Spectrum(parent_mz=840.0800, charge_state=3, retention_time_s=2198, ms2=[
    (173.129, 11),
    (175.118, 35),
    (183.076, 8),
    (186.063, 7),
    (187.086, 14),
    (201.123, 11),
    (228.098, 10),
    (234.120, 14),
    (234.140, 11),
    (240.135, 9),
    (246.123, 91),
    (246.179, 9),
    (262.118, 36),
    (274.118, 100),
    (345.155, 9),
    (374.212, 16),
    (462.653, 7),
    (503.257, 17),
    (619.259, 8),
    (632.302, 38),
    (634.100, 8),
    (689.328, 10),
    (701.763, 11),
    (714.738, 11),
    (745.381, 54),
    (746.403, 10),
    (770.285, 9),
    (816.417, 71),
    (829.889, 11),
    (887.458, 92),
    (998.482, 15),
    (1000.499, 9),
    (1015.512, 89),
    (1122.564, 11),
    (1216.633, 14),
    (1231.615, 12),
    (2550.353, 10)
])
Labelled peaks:
ion	m/z
y1 +R	175.118
y3 +AQ	374.212
y4 +E	503.257
y5 +E	632.302
y6 +L	745.381
y7 +A	816.417
y8 +A	887.458
y9 +Q	1015.512
y20 2+	1122.564
b2 +SW	274.118
b3 +A	345.155
y9-NH3	998.482
a2	246.123
int(TV-CO)	173.129
int(TV)	201.123
Best hit: SWAEDEKQKAETVQAALEEAQR selected as M+1
Estimated confidence: strong, 90%
Also possible: none
Formula: C106H169N31O40; Order not fixed by the main ion series: S1-W2, E4-V13, A20-Q21

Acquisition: The sample was sourced from Homo sapiens. Conditions of this sample: material: lung tissue; clinical group: adjacent non-tumor lung; method: label-free LC-MS/MS, Q Exactive, basic reversed-phase fractionation; fraction: bRPLC fraction 10. enzyme=trypsin. Fragmentation technique: HCD.